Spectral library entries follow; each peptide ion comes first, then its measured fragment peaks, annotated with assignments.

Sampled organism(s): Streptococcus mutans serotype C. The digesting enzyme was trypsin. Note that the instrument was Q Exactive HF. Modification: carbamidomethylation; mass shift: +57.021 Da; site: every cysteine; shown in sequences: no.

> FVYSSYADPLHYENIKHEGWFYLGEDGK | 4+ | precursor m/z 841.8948
233.09 11
235.15 14
247.14 100 b(2)
251.10 52
263.14 9
319.16 39 y(3)
320.12 51
326.24 31
505.23 71 y(5)
618.31 32 y(6)
640.32 11
687.26 10
708.86 18
709.35 38
719.32 33 y(12)^2
748.37 11
749.37 13
781.36 16 y(7)
811.40 14 y(20)^3
812.06 15
821.36 11
836.44 17
860.38 13
928.44 37 y(8)
957.47 12
986.47 12
1016.55 34
1024.44 14
1034.44 12
1040.48 11
1042.97 12 y(17)^2
1111.53 17 y(18)^2
1112.00 30
1112.53 22
1114.54 18 y(9)
1115.53 17
1137.56 31
1144.63 67
1171.56 63 y(10)
1172.53 40
1216.60 51 y(20)^2
1217.09 93 y(20)^2 isotope
1217.57 40
1245.67 66
1250.65 12
1275.08 13
1300.58 32 y(11)
1301.56 26
1309.61 12 y(22)^2
1310.61 14
1358.74 30
1437.64 41 y(12)
1457.81 13
Certainty: 0.99

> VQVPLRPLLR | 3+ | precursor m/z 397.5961
84.04 9 Imm-Q-NH3
84.08 55
86.10 100 Imm-L/I
87.06 6
102.06 6
110.07 17
112.09 5 Imm-R-NH3
114.09 5
117.10 31
120.08 33
129.10 34
130.09 23
136.08 37
147.11 18
157.13 5
159.09 10
159.11 64
175.12 54 y(1)
182.13 6
183.11 10
183.15 7
194.08 5
200.14 17 a(2)
211.11 17 b(2)-NH3
215.14 7
218.15 9
228.13 47 b(2)
365.22 6
424.28 27 y(7)-NH3^2
432.79 74 y(7)^2
462.28 5
482.33 86 y(8)^2
498.34 24 y(4)
537.84 29 y(9)-NH3^2
546.35 60 y(9)^2
627.25 7
636.26 6
690.46 5 PLRPLL internal
750.49 6 y(6)-NH3
847.55 16 y(7)-NH3
Certainty: 0.99

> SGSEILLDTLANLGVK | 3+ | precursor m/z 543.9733
117.07 5 a(2)
129.10 6 y(1)-H2O
130.09 4 y(1)-NH3
145.06 11 b(2)
147.11 11 y(1)
171.08 4
183.11 3
186.09 5 AN internal
187.14 16 TL-CO internal
189.09 6 SE-CO internal
199.07 11 SE-H2O internal
199.18 5 IL-CO internal
214.08 12 b(3)-H2O
215.14 10 TL internal
217.08 19 SE internal
227.18 9 IL internal
228.13 5 NL internal
229.12 11 LD internal
232.09 4 b(3)
243.13 4 EI internal
246.18 5 y(2)
256.09 4
268.16 4
285.15 5 NLG internal
299.17 4 LAN internal
303.20 20 y(3)
312.16 11 SEI-H2O internal
325.11 6
330.17 18 SEI internal
339.16 5
342.21 4
343.12 21 b(4)-H2O
353.22 3
356.19 13 ANLG internal
361.13 22 b(4)
411.19 5
416.29 15 y(4)
429.20 5
446.22 11 a(5)
455.26 4
456.21 20 b(5)-H2O
461.62 3
474.22 26 b(5)
513.30 5 y(5)-NH3
530.33 27 y(5)
542.28 6
551.29 4
559.31 6 a(6)
569.29 19 b(6)-H2O
587.30 15 b(6)
601.37 100 y(6)
714.45 29 y(7)
815.50 19 y(8)
912.51 16 y(9)-H2O
930.52 24 y(9)
1025.59 6 y(10)-H2O
1043.60 5 y(10)
Certainty: 0.99